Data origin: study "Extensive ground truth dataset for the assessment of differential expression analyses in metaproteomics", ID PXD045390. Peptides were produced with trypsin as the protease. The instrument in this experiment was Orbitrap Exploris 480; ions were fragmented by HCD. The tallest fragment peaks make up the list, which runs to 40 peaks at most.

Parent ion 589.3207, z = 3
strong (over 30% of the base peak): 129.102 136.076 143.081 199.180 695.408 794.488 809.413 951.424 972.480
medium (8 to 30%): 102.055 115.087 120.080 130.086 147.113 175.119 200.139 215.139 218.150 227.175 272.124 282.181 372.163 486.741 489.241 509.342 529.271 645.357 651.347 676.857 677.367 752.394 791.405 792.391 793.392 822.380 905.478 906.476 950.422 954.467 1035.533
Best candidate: ADVKPALVYGTGGKFDK
ID confidence: highly likely
Runners-up: none found
Modified residues: none; Elemental formula: C81H128N20O24; Mass error: -0.4 ppm; Intensity explained: 55%; Bond coverage: 7 of 16; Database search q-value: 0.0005; Peptide ends: one end was not made by the enzyme
Matched peaks:
F immonium	120.08
y1-H2O+	129.10
y1-NH3+	130.09
Y immonium	136.08
y1+	147.11
PAL internal	282.18
y9++	486.74
y6+	651.35
y13++	676.86
b7+	695.41
y7+	752.39
y8-H2O+	791.41
y8-NH3+	792.39
b8+	794.49
y8+	809.41
y9-H2O+	954.47
y9+	972.48